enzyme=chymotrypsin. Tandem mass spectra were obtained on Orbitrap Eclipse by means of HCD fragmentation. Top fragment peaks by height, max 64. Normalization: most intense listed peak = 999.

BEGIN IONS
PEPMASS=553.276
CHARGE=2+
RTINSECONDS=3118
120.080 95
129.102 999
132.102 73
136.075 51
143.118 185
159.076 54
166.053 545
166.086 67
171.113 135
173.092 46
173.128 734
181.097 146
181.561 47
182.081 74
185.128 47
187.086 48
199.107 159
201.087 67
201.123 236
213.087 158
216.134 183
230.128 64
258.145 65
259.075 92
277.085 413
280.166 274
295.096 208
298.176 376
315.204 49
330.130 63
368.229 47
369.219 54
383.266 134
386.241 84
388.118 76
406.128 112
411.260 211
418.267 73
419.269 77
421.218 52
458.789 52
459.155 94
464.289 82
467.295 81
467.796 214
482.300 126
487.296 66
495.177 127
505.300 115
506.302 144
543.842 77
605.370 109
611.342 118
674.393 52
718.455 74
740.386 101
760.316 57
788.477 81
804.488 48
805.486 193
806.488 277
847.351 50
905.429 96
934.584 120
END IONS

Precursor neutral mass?
That works out to 1104.537 Da: (m/z − 1.00728) × 2.

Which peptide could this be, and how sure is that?
TVPTVIAEEM[Oxidation] (almost certain)

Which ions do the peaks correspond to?
166.05 [y1 +M[Oxidation]], 295.10 [y2 +E], 495.18 [y4 +AE], 905.43 [y8], 201.12 [b2 +TV], 298.18 [b3 +P], 277.09 [y2-H2O], 406.13 [y3-H2O], 280.17 [b3-H2O], 173.13 [a2], 330.13 [int. AEE], 411.26 [int. PTVI], 482.30 [int. PTVIA], 611.34 [int. PTVIAE]

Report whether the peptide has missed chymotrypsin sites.
None.

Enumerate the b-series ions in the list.
b2 and b3.

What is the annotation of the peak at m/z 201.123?
The signal at m/z 201.123 is annotated b2: the first 2 residues (TV), charge 1+.